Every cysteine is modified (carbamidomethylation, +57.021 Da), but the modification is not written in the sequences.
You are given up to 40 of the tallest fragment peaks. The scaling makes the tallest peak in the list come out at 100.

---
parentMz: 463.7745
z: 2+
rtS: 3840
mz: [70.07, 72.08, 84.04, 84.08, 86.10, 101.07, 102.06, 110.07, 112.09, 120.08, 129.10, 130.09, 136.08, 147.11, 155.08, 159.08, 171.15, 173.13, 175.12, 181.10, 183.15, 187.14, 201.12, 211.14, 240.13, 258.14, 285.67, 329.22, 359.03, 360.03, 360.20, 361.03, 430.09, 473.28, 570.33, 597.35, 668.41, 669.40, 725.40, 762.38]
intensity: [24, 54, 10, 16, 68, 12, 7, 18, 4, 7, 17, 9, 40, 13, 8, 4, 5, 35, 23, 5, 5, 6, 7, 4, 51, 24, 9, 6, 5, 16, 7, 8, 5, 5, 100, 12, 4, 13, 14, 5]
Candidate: ASVVPLGAGR, 99%
Modified residues: none | Theoretical neutral mass: 925.5345 Da | Precursor mass error: -0.1 ppm | Bond coverage: 6 of 9 | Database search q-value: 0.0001 | Taxon: Mus musculus | Neutral mass: 925.534 Da
Fragment assignments: imm(P) = 70.07; imm(V) = 72.08; imm(L/I) = 86.10; imm(R-NH3) = 112.09; b2 = 159.08; y1 = 175.12; int PL-CO = 183.15; int PL = 211.14; b3-H2O = 240.13; b3 = 258.14; y6++ = 285.67; y4 = 360.20; y5 = 473.28; y6 = 570.33; y7 = 669.40

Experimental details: The biological material was derived from Mus musculus. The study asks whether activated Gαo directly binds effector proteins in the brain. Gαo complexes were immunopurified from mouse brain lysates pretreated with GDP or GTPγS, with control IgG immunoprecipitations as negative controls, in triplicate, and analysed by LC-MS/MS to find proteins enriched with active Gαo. Recorded for this sample: material: whole brain lysate immunoprecipitate; treatment: anti-Gαo IP, GDP; dose: 100 µM nucleotide; extract: gel plug in-gel tryptic digest. Protein cleavage by trypsin. Acquired on Q Exactive Plus.